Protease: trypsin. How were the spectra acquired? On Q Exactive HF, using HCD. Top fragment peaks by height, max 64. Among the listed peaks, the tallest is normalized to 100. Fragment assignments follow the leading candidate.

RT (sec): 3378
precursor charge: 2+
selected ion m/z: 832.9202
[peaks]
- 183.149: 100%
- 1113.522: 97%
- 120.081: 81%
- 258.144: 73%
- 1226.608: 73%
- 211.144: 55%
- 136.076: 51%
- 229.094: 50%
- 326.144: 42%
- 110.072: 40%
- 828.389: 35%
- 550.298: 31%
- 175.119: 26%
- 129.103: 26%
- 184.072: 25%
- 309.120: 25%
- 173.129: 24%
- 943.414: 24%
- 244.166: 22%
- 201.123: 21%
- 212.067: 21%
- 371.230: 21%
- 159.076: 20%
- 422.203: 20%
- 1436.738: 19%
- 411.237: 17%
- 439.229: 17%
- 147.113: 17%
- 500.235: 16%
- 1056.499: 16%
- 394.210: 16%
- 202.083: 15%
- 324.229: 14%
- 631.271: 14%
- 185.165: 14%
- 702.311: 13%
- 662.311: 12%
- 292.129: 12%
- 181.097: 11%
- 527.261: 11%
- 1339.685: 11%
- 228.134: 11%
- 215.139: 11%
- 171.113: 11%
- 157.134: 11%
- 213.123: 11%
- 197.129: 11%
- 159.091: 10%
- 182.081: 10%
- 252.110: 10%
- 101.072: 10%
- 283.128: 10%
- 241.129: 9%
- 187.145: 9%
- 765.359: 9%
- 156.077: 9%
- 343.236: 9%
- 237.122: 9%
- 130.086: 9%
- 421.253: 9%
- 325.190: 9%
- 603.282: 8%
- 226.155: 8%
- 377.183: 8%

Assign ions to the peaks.
175.119 is y1, 421.253 is y3, 550.298 is y4, 828.389 is y6, 943.414 is y7, 1056.499 is y8, 1113.522 is y9, 1226.608 is y10, 1339.685 is y11, 1436.738 is y12, 229.094 is b2, 326.144 is b3, 439.229 is b4, 212.067 is b2-NH3, 309.120 is b3-NH3, 422.203 is b4-NH3, 411.237 is a4, 171.113 is int LG, 183.149 is int PI-CO, 211.144 is int PI, 324.229 is int PIL, 325.190 is int NPI, 120.081 is immonium F, 136.076 is immonium Y

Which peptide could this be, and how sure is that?
NNPILGLDYDEFVR - near certain

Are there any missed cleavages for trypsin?
There are none.

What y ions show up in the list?
y1, y3, y4, y6, y7, y8, y9, y10, y11 and y12.

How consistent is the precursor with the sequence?
Calculated m/z 832.9176 implies an error of +3.2 ppm.